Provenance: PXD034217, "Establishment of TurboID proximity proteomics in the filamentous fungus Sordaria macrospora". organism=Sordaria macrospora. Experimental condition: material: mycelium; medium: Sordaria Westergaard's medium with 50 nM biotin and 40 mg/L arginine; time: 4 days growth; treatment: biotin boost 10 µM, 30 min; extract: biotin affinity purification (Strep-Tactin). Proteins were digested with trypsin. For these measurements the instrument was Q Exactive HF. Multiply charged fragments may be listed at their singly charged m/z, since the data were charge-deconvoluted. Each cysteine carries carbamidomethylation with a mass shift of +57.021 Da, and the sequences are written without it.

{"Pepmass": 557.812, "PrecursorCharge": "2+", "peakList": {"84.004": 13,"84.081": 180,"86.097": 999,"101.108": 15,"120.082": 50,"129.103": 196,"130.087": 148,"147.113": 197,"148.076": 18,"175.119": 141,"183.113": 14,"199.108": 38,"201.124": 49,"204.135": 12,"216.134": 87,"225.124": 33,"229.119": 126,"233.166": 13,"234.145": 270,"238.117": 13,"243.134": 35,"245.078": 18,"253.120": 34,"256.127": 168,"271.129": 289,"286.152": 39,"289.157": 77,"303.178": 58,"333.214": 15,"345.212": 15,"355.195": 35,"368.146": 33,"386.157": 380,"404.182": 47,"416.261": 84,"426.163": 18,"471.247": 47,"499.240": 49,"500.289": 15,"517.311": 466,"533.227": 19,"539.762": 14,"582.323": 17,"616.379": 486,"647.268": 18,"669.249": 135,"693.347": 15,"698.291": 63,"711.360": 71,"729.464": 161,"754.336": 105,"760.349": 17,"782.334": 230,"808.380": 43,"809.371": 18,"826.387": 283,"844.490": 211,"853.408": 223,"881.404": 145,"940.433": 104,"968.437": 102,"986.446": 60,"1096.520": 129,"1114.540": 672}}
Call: (fo)-EIDLVTLQR
Reliability: 85%
Runners-up: other, 15%
Bonds covered: 7 of 8
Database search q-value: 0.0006
Protein match: BCAS2 protein (SMACR_03234, A0A8S8ZWN6)
Location: 170-178
Species: Sordaria macrospora
Order not shown by the fragments: E1-I2
Interpreted peaks: 86.097 imm(L/I), 175.119 y1, 183.113 int VT-H2O, 201.124 int VT, 229.119 int ID, 243.134 a2, 253.120 b2-H2O, 271.129 b2, 286.152 y2-NH3, 303.178 y2, 368.146 b3-H2O, 386.157 b3, 416.261 y3, 471.247 a4, 499.240 b4, 500.289 y4-NH3, 517.311 y4, 616.379 y5, 729.464 y6, 844.490 y7